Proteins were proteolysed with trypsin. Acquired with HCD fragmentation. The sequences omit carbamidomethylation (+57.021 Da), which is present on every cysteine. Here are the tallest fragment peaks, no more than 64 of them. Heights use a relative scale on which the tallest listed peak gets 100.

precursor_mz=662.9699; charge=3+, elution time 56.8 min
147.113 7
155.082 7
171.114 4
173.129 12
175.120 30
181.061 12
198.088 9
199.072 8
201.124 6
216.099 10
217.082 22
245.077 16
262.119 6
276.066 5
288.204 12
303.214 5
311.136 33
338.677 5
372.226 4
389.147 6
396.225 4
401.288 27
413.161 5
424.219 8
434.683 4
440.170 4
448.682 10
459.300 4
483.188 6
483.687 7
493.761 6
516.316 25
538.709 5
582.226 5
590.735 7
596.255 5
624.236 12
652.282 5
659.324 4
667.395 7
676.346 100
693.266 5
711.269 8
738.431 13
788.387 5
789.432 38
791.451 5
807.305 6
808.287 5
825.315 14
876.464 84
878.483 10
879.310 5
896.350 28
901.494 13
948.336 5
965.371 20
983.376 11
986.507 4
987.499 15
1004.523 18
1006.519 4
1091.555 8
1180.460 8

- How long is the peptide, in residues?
  Residues: 17.

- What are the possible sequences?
  1. DENQHSNASQSLCDIIR	99%

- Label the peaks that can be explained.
  175.120,y1
288.204,y2
401.288,y3
516.316,y4
676.346,y5
338.677,y5++
789.432,y6
876.464,y7
1004.523,y8
1091.555,y9
245.077,b2
624.236,b5
711.269,b6
825.315,b7
413.161,b7++
896.350,b8
448.682,b8++
983.376,b9
659.324,y5-NH3
986.507,y8-H2O
987.499,y8-NH3
493.761,y8-H2O++
693.266,b6-H2O
807.305,b7-H2O
808.287,b7-NH3
440.170,b8-NH3++
965.371,b9-H2O
483.188,b9-H2O++
483.687,b9-NH3++
1180.460,b11-H2O
590.735,b11-H2O++
217.082,a2
173.129,SL-CO internal
198.088,SQ-H2O internal
201.124,SL internal
216.099,SQ internal
276.066,CD internal
389.147,LCD internal

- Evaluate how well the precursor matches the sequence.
  The error is +0.9 ppm relative to the theoretical m/z of 662.9693.

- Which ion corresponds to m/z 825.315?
  The signal at m/z 825.315 is annotated b7: the first 7 residues (DENQHSN), charge 1+.

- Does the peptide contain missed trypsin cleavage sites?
  The peptide contains none.